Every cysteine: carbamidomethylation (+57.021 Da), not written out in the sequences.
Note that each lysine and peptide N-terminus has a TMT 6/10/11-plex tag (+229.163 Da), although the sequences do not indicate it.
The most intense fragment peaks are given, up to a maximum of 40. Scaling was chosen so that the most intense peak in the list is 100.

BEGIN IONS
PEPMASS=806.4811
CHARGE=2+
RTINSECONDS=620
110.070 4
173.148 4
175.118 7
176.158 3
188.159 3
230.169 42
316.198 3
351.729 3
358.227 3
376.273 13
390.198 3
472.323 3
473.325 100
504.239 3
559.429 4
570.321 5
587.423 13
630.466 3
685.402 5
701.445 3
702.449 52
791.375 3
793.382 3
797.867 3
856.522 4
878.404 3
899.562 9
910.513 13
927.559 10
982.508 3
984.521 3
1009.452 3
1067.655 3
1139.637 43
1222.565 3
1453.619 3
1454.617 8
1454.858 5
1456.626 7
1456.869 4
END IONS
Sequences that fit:
#1 KDPGAPDPK	99%
Chemical formula: C64[13C]12H125N14[15N]3O20; Mass error: -7.7 ppm; Intensity explained: 76%; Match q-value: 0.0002; Observed mass: 1610.948 Da
Annotation: y1 at 376.273; y2 at 473.325; y4 at 685.402; y7 at 910.513; b1 at 587.423; b2 at 702.449; b4 at 856.522; b5 at 927.559; b7 at 1139.637; b7(2+) at 570.321; a1 at 559.429; a5 at 899.562; tag ion at 230.169

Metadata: Protein cleavage by trypsin. Fragmented using HCD.